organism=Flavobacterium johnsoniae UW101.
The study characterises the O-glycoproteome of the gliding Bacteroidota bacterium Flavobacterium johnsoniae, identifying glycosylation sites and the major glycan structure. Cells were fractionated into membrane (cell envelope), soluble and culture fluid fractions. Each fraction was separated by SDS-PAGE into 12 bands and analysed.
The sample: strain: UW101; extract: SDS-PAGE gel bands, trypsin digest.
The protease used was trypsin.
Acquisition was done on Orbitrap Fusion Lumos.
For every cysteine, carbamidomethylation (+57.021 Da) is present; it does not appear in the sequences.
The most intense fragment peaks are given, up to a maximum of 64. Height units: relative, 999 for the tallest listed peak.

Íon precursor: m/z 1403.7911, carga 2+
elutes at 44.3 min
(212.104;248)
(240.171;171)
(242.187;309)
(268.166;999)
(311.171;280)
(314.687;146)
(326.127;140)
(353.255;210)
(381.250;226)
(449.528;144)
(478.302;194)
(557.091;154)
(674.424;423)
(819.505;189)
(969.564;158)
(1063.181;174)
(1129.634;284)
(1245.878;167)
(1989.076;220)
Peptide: (+26)-AGIIKPNVPVVIGEYTPETQPVFLAK, probability 0.40
Fragment annotation: internal PN at 212.10 | a3 at 240.17 | internal IK at 242.19 | b3 at 268.17 | internal PNV at 311.17 | a4 at 353.26 | b4 at 381.25 | y4 at 478.30 | y6 at 674.42 | b8 at 819.51 | y10 at 1129.63